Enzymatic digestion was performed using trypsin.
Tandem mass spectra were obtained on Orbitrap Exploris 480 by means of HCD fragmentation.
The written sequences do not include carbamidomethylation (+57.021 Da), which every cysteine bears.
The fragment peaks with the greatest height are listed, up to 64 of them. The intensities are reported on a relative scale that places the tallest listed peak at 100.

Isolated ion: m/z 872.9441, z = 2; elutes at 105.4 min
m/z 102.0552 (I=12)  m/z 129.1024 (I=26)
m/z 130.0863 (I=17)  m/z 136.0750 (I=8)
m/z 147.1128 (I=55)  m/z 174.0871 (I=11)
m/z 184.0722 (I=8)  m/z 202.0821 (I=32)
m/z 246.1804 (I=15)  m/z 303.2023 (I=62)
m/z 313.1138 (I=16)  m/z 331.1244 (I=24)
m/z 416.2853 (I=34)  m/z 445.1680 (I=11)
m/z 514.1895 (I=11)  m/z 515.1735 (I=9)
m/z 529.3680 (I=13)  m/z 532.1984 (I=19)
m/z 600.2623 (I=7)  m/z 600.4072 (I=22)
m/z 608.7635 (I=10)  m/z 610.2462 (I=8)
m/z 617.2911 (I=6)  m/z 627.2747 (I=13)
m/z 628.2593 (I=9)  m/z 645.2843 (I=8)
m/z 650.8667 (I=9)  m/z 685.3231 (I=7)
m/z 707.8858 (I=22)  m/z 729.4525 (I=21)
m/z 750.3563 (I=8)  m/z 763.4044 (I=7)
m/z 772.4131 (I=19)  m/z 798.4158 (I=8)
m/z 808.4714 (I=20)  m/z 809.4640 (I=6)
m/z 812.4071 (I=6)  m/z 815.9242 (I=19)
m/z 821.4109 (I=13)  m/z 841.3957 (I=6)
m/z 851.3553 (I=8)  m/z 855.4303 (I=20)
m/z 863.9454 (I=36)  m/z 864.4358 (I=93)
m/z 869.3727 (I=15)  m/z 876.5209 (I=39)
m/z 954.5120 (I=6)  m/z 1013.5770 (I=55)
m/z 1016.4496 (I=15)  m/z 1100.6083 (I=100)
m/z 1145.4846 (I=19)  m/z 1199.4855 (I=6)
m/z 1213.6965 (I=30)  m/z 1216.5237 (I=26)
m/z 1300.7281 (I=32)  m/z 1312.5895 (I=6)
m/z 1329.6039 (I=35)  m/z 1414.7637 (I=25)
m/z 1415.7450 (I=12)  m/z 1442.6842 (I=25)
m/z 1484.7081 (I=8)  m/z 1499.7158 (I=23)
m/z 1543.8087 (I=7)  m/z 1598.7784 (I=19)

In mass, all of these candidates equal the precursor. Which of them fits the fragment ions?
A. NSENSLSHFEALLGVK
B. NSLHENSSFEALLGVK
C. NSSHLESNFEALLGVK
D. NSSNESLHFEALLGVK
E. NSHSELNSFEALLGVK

A, sequence NSENSLSHFEALLGVK. Looking at matched b and y ions, we get 33 for A, 22 for B, 22 for C, 25 for D and 22 for E.

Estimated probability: 99%
Assigned peaks:
102.06 → immonium E
129.10 → y1-H2O+
130.09 → y1-NH3+
147.11 → y1+
174.09 → a2+
184.07 → b2-H2O+
202.08 → b2+
246.18 → y2+
303.20 → y3+
313.11 → b3-H2O+
331.12 → b3+
416.29 → y4+
445.17 → b4+
514.19 → b5-H2O+
515.17 → b5-NH3+
529.37 → y5+
532.20 → b5+
600.41 → y6+
608.76 → b11++
617.29 → a6+
627.27 → b6-H2O+
628.26 → b6-NH3+
645.28 → b6+
650.87 → y12++
707.89 → y13++
729.45 → y7+
750.36 → b14++
763.40 → y14-H2O++
772.41 → y14++
815.92 → y15++
851.36 → b8-H2O+
863.95 → p-H2O++
864.44 → p-NH3++
869.37 → b8+
876.52 → y8+
1013.58 → y9+
1016.45 → b9+
1100.61 → y10+
1145.48 → b10+
1199.49 → b11-NH3+
1213.70 → y11+
1216.52 → b11+
1300.73 → y12+
1312.59 → b12-NH3+
1329.60 → b12+
1414.76 → y13+
1442.68 → b13+
1499.72 → b14+
1543.81 → y14+
1598.78 → b15+